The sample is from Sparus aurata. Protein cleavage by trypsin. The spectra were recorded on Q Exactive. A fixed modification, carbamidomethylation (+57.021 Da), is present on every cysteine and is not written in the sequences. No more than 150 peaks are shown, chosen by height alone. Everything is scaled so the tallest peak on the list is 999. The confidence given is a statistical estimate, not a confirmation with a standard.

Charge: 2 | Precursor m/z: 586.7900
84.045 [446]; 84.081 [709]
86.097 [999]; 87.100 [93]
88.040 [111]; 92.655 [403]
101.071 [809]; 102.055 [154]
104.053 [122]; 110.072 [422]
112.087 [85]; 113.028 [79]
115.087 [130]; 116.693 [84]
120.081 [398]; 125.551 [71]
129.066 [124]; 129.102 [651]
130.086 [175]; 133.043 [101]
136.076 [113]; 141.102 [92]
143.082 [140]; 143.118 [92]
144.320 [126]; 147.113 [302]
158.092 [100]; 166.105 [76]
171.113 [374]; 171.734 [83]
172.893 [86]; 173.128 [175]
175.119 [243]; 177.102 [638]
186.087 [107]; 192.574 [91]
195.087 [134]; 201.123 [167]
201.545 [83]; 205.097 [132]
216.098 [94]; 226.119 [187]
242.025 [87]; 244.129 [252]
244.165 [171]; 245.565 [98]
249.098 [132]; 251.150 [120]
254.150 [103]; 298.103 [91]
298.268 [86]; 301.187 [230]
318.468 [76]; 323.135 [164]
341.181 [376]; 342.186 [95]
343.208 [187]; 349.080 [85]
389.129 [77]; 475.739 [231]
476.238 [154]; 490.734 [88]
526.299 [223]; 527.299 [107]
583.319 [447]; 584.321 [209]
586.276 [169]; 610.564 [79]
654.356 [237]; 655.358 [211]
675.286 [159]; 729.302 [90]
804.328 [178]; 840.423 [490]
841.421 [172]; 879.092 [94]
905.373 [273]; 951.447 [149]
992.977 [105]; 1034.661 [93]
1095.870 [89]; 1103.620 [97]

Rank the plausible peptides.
{"GFQGEAGPQGPK": 0.99}

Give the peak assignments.
101.071 Imm-Q, 84.081 Imm-K-NH3, 129.102 y1-H2O, 177.102 a2, 840.423 y9, 583.319 y6, 84.045 Imm-E-H2O, 120.081 Imm-F, 147.113 y1, 654.356 y7, 475.739 y10-H2O 2+, 301.187 y3, 526.299 y5, 584.321 y6 iso1, 226.119 int AGP, 130.086 y1-NH3, 841.421 y9 iso1, 244.165 y2, 102.055 Imm-E, 476.238 y10-H2O 2+ iso1, 951.447 y10-NH3, 205.097 b2, 527.299 y5 iso1

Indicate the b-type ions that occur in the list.
b2.